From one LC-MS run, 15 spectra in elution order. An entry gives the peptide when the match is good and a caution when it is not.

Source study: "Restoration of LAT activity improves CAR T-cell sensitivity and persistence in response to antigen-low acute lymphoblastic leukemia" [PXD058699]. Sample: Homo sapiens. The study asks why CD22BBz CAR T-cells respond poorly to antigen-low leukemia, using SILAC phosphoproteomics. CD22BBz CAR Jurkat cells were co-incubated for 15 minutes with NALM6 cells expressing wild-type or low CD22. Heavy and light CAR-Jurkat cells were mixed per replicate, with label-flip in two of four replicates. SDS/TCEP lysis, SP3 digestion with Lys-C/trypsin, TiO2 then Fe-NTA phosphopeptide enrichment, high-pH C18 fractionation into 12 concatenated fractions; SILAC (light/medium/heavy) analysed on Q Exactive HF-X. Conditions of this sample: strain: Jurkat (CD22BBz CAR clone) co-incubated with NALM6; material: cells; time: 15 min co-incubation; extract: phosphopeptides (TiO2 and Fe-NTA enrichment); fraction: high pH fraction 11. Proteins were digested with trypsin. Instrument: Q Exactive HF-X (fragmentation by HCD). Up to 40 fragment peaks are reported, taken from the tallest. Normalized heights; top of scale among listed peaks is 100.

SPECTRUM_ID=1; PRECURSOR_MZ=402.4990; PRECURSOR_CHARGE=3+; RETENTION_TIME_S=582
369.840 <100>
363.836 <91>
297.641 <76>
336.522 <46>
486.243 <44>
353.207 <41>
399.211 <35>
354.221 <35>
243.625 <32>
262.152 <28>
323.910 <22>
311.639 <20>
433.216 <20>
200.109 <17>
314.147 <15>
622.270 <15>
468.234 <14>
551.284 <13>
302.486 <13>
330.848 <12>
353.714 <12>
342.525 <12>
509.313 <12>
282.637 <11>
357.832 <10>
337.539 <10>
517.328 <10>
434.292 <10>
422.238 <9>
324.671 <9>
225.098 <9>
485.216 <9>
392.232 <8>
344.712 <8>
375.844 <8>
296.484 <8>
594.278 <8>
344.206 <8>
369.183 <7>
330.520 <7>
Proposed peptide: SDRGS[+79.9663]HSHSR
Certainty: 0.50
Close rivals: S[+79.9663]DRGSHSHSR (prob. 0.20)
Positional isomers that this scan does not fully resolve.
Fragment matches for the first candidate:
| m/z | ion |
|---|---|
| 369.840 | parent-98^3 |
| 486.243 | y4 |
| 399.211 | y3 |
| 243.625 | y4^2 |
| 262.152 | y2 |
| 311.639 | b6-98^2 |
| 200.109 | y3^2 |
| 622.270 | b6-98 |
| 468.234 | y4-18 |
| 485.216 | b5-98 |

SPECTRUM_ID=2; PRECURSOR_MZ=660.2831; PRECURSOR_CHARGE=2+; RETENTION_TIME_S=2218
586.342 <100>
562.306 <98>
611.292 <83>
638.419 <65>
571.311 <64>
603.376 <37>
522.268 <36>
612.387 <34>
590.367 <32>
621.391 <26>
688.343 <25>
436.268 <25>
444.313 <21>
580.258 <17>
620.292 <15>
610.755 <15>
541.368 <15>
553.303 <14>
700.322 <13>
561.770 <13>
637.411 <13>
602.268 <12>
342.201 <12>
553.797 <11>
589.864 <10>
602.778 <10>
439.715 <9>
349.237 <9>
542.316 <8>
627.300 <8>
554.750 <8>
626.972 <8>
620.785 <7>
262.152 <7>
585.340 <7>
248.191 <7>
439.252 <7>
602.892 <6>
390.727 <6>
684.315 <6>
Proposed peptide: LPRS[+79.9663]PS[+79.9663]PYSR
Certainty: 0.90
Close rivals: none close
Formula: C51H84N16O21P2; Theoretical neutral mass: 1318.5472 Da; Species: Homo sapiens
Fragment matches:
| m/z | ion |
|---|---|
| 611.292 | parent-98^2 |
| 522.268 | y4 |
| 688.343 | y6-98 |
| 436.268 | b4-98 |
| 700.322 | b6-98 |
| 349.237 | b3-18 |
| 554.750 | y9-98^2 |
| 262.152 | y2 |

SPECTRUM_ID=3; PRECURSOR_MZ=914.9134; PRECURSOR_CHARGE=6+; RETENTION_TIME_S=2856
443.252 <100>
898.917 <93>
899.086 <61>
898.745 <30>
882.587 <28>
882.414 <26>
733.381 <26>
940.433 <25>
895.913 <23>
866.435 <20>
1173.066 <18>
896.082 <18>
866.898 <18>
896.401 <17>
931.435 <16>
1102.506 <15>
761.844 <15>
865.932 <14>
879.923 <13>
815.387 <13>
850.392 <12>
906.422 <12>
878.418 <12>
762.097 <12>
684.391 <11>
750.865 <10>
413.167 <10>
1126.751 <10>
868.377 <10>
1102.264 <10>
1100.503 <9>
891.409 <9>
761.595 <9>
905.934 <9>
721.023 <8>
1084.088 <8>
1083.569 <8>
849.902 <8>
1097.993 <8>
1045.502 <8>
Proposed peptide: no peptide assigned

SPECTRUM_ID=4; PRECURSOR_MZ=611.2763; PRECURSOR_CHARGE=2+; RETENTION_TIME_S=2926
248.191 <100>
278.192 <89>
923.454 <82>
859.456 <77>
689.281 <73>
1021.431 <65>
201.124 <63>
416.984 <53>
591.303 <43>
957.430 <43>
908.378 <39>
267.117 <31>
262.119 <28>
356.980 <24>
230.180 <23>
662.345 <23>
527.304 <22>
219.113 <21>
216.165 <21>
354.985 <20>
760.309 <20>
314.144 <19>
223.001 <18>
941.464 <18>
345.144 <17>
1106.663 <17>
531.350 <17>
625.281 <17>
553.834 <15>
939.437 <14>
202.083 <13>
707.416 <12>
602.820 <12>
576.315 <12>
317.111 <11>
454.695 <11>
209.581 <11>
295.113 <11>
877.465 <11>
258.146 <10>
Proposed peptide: unknown

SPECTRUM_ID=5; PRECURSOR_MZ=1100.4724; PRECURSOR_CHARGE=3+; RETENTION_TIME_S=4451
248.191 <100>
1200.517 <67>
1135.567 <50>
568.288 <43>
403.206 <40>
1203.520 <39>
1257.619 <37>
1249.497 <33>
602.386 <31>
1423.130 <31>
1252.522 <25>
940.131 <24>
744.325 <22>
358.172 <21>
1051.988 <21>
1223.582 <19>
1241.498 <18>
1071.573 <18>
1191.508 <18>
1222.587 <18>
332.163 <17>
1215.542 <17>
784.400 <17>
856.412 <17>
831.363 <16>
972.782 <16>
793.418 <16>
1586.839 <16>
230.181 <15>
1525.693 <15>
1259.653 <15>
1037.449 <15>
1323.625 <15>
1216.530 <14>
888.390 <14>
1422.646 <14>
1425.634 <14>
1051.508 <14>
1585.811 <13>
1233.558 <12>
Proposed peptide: AAQSPFSIPNSSSGPYGSQDSVHS[+79.9663]SPEDGGGGR
Certainty: 0.45
Close rivals: AAQSPFSIPNSSSGPYGSQDSVHSS[+79.9663]PEDGGGGR (prob. 0.05)
Positional isomers that this scan does not fully resolve.
Fragment matches for the first candidate:
| m/z | ion |
|---|---|
| 1200.517 | y25-98^2 |
| 403.206 | y5 |
| 1249.497 | y25^2 |
| 744.325 | y8 |
| 358.172 | b4 |
| 332.163 | int(SPF) |
| 784.400 | b8-18 |
| 831.363 | y9 |
| 1037.449 | y11-98 |
| 1422.646 | y29-98^2 |

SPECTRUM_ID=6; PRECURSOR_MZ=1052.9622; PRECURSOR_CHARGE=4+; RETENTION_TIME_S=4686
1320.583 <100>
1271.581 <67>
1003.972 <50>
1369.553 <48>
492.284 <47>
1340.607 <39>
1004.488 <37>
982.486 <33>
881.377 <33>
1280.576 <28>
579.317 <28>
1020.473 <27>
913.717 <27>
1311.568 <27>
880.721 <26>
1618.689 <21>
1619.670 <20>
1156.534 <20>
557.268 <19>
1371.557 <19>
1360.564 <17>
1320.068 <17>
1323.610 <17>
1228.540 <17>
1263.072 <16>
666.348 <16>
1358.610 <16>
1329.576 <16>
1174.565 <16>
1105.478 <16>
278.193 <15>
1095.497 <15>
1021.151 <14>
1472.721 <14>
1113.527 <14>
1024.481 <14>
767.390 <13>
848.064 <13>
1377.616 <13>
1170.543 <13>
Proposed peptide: no confident match

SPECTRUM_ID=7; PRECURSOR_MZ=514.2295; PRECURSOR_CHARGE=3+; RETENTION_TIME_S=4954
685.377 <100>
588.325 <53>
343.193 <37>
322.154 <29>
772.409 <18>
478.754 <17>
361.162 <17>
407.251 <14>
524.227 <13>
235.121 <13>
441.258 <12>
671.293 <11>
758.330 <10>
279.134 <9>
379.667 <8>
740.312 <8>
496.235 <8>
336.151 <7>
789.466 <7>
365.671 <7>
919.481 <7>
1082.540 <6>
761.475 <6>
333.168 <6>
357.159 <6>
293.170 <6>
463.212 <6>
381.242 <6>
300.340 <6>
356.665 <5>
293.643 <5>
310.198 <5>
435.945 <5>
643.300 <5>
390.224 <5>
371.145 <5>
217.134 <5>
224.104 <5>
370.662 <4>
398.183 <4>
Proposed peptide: not identified

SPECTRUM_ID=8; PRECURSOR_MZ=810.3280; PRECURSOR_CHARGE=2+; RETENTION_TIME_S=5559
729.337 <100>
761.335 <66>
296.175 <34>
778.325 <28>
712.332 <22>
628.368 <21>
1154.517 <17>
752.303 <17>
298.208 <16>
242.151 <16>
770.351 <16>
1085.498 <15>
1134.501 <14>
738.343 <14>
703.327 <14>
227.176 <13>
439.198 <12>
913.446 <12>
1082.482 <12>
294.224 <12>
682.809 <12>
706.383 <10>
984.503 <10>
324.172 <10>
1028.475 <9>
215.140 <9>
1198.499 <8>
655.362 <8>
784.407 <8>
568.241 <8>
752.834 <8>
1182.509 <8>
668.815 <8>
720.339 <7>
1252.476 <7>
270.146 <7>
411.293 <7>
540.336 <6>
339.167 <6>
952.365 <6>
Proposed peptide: unassigned

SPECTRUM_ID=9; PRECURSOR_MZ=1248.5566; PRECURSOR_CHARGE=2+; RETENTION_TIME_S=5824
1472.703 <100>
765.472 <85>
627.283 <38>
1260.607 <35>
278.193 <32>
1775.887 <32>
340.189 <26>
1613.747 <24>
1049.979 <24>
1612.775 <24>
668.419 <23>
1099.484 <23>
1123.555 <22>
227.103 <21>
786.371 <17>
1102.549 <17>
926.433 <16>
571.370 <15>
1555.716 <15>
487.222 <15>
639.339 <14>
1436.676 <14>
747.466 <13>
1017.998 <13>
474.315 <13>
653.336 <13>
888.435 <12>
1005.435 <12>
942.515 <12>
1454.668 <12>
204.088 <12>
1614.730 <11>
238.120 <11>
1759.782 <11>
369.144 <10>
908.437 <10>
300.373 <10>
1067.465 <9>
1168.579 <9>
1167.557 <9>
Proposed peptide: unknown

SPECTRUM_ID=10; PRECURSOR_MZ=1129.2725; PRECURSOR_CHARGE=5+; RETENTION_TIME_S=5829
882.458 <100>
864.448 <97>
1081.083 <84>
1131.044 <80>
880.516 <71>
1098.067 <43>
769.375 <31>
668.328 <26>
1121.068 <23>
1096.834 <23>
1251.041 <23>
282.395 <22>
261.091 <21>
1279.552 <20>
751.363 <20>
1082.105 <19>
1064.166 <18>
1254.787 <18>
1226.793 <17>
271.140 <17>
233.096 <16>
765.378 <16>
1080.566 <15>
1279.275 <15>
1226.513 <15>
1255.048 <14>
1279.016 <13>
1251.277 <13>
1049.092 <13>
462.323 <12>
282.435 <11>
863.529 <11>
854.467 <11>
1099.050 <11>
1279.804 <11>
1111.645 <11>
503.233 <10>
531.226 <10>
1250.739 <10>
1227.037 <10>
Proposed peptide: unidentified

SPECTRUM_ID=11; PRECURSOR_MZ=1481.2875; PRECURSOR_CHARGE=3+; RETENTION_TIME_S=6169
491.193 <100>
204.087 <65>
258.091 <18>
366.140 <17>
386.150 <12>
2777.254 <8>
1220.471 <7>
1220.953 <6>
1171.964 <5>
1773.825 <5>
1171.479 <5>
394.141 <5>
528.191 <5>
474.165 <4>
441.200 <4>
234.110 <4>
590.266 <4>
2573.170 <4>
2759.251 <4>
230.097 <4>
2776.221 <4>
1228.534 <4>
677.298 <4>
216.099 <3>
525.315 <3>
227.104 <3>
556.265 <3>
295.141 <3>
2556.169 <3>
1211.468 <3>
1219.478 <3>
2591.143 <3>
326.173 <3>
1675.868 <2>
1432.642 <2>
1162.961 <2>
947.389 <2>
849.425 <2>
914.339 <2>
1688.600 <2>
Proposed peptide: no reliable match

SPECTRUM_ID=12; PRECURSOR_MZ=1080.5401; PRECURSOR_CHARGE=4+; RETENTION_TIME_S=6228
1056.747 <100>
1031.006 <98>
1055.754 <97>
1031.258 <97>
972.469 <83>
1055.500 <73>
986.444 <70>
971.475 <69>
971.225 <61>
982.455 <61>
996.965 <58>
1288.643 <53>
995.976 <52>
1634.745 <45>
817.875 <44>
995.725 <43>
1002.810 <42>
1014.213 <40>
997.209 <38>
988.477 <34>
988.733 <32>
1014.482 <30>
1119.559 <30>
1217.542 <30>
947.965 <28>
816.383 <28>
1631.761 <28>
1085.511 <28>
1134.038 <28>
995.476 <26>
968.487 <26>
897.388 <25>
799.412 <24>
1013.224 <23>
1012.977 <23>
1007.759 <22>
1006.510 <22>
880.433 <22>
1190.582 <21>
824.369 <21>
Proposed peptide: unassigned

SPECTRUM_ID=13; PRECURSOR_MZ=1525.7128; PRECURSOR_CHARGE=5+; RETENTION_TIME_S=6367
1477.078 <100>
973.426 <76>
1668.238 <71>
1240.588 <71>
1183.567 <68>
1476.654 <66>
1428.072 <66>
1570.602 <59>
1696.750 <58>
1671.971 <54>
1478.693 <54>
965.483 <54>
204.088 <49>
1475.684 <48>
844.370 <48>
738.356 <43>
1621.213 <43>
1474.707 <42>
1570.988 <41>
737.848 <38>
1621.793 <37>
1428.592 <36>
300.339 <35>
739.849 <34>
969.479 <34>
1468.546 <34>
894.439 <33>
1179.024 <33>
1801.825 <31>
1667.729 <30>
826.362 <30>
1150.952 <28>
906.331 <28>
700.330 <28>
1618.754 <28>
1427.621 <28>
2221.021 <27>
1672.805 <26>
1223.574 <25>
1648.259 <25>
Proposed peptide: no peptide assigned

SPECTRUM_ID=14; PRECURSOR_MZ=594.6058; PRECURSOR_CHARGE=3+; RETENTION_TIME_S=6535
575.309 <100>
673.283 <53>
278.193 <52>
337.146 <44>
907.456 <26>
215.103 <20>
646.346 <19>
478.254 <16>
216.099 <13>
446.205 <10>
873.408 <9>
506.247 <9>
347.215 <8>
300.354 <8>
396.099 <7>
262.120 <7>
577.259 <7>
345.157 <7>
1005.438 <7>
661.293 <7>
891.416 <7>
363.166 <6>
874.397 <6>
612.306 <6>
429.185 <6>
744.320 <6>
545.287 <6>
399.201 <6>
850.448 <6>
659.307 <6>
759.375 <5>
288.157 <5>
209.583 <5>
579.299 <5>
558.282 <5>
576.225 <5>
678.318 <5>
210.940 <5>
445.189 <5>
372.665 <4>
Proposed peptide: unidentified

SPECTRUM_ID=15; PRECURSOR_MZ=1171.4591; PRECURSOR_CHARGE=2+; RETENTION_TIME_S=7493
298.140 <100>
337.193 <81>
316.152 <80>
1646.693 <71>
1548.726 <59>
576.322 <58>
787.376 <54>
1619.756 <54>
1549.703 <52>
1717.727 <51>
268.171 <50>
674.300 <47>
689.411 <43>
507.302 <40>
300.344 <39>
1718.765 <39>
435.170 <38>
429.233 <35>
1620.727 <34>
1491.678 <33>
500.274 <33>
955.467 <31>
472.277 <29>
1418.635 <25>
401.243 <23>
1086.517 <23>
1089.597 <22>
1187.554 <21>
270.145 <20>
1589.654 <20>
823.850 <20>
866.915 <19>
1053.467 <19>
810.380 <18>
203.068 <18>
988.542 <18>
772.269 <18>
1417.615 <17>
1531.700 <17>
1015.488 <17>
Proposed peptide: no confident match